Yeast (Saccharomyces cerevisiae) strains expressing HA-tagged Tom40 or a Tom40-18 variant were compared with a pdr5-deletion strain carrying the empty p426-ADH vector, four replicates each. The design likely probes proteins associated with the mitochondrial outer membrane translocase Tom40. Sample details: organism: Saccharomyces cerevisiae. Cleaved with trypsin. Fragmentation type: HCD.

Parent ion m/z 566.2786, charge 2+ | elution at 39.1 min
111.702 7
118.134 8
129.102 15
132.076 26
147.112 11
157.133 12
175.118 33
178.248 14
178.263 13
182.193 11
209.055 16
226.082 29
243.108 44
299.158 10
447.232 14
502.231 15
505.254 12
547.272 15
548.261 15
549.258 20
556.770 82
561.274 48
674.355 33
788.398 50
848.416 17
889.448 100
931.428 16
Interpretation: NQTNLNNASR, secure, 99%
PTMs: none; Elemental formula: C43H74N18O18; Mass error: -0.2 ppm; Explained intensity: 51%; Cleavages seen: 6 of 9; Observed mass: 1130.543 Da; Order not fixed by the main ion series: N1-Q2, N7-S9
Annotated peaks:
175.12  y1
226.08  b2-NH3
243.11  b2
447.23  y4
561.27  y5
674.36  y6
788.40  y7
889.45  y8